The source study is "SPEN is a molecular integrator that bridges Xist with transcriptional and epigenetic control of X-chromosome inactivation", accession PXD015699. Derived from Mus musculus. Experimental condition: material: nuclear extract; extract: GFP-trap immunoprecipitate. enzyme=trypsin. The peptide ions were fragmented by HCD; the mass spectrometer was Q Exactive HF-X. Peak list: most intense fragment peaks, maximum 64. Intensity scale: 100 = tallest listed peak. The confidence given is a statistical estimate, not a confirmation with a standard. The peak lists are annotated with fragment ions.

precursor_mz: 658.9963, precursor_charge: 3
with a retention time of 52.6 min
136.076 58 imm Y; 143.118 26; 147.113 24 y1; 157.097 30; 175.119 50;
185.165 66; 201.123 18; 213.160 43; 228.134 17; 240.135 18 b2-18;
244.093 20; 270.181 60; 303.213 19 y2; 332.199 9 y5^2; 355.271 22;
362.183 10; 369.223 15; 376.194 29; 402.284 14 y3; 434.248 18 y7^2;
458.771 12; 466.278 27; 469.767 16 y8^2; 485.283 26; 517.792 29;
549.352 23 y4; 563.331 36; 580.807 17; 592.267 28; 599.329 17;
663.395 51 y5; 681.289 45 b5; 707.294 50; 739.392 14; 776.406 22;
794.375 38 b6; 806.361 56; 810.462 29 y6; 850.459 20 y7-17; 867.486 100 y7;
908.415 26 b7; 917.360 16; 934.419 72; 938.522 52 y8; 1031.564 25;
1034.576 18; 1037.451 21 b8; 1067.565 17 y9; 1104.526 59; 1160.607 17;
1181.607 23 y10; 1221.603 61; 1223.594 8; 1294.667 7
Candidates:
  KEEMYLNEAGFNFVRK (0.99)
PTMs: none
Elemental formula: C89H135N23O26S
Precursor error: +0.1 ppm
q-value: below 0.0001
Protein match: Rho GTPase-activating protein 42 (Arhgap42, B2RQE8)
Residues: 351-366
Taxon: Mus musculus
Precursor neutral mass: 1973.967 Da
Order not shown by the fragments: K1-Y5